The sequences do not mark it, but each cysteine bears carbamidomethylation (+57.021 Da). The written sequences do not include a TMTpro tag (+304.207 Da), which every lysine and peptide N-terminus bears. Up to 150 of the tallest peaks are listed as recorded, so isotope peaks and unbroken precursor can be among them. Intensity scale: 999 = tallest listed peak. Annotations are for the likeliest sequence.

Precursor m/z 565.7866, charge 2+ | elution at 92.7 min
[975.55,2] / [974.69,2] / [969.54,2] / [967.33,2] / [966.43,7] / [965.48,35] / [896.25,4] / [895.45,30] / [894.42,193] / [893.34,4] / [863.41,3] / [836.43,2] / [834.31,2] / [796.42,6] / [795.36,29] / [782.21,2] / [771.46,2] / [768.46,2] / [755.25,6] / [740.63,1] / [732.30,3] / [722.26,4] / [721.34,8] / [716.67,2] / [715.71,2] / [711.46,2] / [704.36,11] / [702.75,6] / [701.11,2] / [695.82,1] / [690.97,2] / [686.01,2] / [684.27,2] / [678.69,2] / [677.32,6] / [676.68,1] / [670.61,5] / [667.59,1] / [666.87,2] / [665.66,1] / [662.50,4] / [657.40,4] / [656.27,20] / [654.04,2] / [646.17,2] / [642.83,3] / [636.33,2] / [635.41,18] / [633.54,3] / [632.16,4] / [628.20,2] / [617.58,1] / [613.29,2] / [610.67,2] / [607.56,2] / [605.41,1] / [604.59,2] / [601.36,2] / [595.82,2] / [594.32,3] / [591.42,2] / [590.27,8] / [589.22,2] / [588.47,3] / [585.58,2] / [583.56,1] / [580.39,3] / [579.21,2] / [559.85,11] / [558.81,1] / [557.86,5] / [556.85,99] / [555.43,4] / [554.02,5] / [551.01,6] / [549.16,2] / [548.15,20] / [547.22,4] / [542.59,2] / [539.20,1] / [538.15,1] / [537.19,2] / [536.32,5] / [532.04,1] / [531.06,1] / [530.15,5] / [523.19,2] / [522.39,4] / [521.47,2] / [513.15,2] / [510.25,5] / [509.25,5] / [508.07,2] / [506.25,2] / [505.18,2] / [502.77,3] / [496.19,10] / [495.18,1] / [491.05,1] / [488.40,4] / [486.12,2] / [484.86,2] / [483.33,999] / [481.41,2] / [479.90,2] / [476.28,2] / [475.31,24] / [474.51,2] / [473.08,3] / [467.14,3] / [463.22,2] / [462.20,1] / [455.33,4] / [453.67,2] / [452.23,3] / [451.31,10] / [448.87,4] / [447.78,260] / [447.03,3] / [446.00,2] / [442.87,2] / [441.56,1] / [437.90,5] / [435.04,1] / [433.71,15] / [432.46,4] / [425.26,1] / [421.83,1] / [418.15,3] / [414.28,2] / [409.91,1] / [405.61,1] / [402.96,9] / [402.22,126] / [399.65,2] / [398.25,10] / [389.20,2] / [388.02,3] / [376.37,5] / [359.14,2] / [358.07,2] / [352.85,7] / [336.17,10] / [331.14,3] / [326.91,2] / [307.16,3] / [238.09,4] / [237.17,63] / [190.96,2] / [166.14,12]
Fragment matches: 894.42 [b5]; 556.85 [prec-H2O++]; 237.17 [y2]; 965.48 [b6]; 895.45 [b5 iso1]; 795.36 [b4]; 475.31 [b2]; 966.43 [b6 iso1]; 796.42 [b4 iso1]; 476.28 [b2 iso1]
Proposed peptide: AVCCVAF
Estimated confidence: confident, 99%
Calculated mass: 1129.5585 Da
Precursor error: +0.1 ppm
Protein: Echinoderm microtubule-associated protein-like 2 (Eml2, Q6P6T4)
Protein positions: 161-167
Neutral mass: 1129.559 Da
Peptide ends: one end was not made by the enzyme
Residues whose order the peaks leave open: A1-V2

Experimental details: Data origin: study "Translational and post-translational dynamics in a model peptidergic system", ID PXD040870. The sample was taken from Rattus norvegicus. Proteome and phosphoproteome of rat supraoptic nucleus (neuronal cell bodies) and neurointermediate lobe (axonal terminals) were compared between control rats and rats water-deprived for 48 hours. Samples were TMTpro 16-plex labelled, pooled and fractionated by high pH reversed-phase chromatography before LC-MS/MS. Digestion was done with trypsin. Fragment spectra were generated by CID and measured on Orbitrap Fusion Lumos. Fragment m/z values are accurate only to about 0.5.